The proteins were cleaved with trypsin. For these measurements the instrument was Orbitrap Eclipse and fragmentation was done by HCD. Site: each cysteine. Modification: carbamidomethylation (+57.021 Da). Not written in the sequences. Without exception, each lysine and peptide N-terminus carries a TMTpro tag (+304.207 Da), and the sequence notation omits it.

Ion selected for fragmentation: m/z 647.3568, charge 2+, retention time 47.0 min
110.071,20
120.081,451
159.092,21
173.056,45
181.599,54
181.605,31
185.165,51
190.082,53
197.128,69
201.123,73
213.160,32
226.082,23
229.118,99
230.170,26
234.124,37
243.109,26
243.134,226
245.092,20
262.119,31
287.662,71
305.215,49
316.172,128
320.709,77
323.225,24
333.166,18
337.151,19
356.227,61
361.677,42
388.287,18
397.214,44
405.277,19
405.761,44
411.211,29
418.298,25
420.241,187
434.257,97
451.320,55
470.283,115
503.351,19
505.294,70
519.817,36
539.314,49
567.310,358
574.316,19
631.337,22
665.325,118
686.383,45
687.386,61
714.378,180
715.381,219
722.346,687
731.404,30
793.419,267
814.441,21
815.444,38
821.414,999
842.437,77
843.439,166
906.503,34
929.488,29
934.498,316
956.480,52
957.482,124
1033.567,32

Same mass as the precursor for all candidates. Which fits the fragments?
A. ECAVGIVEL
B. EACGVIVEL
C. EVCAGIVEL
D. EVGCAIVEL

Select B (EACGVIVEL).

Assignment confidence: 99%
Interpreted peaks: y2-H2O at 243.134; intact tag at 305.215; b1 at 434.257; b2 at 505.294; b3 at 665.325; b4 at 722.346; a5 at 793.419; b5 at 821.414; y8-H2O at 842.437; a6 at 906.503; b6 at 934.498; b7 at 1033.567